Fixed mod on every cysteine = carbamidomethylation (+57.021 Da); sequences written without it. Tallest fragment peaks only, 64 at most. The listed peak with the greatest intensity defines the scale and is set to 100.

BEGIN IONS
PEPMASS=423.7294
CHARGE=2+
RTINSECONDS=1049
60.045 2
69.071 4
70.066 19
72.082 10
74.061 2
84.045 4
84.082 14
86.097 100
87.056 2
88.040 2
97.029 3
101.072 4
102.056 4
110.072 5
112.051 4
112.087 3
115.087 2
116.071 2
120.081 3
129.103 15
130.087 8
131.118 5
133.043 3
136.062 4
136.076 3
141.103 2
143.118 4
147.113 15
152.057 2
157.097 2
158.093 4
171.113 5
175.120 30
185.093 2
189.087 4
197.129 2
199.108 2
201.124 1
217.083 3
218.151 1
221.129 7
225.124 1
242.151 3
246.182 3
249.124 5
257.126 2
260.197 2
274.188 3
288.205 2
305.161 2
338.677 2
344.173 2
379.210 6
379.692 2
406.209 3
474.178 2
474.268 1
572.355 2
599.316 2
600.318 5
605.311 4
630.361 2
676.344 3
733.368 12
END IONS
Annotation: 147.11 (y1), 260.20 (y2), 676.34 (y5), 338.68 (y5 2+), 733.37 (y6), 171.11 (b2), 129.10 (y1-H2O), 130.09 (y1-NH3), 143.12 (a2), 474.18 (int(GCQQ)), 84.05 (imm(Q-NH3)), 84.08 (imm(K-NH3)), 86.10 (imm(L/I)), 101.07 (imm(Q)), 133.04 (imm(C(cam)))
Top hit: IGCQQLK
ID confidence: 65%
Competing matches: LQMGQAAK - 10%
More than one sequence is compatible with the scan.
Neutral mass: 845.444 Da

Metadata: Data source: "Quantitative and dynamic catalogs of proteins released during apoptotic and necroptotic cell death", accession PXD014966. The sample was sourced from Homo sapiens. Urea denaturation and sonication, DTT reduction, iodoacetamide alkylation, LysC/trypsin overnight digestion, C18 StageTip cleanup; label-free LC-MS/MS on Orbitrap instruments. Sample conditions: treatment: vehicle (DMSO); time: 7 h; method: label-free. Proteolysis was carried out with trypsin. The fragments were produced by HCD.